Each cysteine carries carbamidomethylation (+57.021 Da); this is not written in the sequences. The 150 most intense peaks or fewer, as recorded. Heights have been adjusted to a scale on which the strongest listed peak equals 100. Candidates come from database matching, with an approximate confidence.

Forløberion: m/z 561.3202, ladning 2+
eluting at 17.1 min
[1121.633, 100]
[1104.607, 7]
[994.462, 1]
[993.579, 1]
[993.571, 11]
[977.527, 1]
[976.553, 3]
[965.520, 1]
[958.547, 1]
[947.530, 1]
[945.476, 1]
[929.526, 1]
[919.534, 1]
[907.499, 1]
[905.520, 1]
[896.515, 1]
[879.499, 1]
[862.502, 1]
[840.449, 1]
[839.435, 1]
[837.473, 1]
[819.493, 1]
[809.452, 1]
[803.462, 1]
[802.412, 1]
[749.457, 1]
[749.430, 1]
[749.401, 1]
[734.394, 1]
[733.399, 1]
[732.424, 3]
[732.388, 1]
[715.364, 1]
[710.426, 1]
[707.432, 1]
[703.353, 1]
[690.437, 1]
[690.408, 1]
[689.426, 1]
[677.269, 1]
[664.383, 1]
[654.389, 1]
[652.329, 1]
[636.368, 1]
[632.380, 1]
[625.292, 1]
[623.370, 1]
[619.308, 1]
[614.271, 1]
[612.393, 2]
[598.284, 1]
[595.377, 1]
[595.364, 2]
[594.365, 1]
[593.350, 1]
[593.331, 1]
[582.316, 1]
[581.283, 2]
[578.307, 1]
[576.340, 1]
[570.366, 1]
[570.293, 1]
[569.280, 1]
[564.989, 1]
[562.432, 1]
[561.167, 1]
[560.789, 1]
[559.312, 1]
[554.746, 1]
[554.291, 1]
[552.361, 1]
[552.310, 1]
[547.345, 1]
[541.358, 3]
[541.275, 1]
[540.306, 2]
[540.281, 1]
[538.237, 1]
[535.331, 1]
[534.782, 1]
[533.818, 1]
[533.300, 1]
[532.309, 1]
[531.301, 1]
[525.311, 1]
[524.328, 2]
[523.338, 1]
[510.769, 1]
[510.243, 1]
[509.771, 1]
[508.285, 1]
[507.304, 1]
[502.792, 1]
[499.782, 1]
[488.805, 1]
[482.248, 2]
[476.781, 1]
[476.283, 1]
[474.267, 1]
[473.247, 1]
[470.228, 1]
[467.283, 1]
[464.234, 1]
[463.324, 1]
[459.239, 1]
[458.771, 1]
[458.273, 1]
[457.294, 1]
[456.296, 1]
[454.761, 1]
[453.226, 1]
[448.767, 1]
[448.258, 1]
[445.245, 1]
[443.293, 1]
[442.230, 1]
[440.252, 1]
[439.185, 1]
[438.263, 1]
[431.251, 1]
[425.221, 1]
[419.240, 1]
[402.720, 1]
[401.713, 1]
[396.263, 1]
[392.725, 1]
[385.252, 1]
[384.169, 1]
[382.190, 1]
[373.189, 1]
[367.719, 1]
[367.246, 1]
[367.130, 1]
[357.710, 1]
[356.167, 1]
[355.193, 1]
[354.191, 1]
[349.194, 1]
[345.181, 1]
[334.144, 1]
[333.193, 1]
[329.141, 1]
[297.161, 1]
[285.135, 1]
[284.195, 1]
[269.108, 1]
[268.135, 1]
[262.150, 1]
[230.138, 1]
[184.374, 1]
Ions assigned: 541.358 y4, 612.393 y5 +A, 749.457 y6 +H, 896.515 y7 +F, 448.767 y7^2, 993.571 y8 +P, 373.189 b4, 510.243 b5 +H, 581.283 b6 +A, 947.530 b9 +PLR, 474.267 b9^2, 524.328 y4-NH3, 595.364 y5-NH3, 732.424 y6-NH3, 879.499 y7-NH3, 440.252 y7-NH3^2, 976.553 y8-NH3, 929.526 b9-H2O, 482.248 a5, 552.310 prec-H2O^2, 1121.633 prec, 367.246 internal-PLR, 382.190 internal-PFH, 419.240 internal-HAPL, 453.226 internal-APFH
ID: GAPFHAPLRR
How sure: firm
Close rivals: none
Molecular formula: C51H80N18O11; Monoisotopic mass: 1120.6254 Da; Error: +0.4 ppm; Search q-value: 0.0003; Protein match: Probable glycine dehydrogenase (decarboxylating) subunit 2 (gcvPB, Q9A354); Protein positions: 490-499

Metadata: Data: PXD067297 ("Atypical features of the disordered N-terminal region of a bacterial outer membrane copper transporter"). The sample was obtained from Caulobacter vibrioides NA1000. The sample: strain: NA1000; medium: PYE. Peptides were generated by digestion with trypsin. The data come from timsTOF Pro.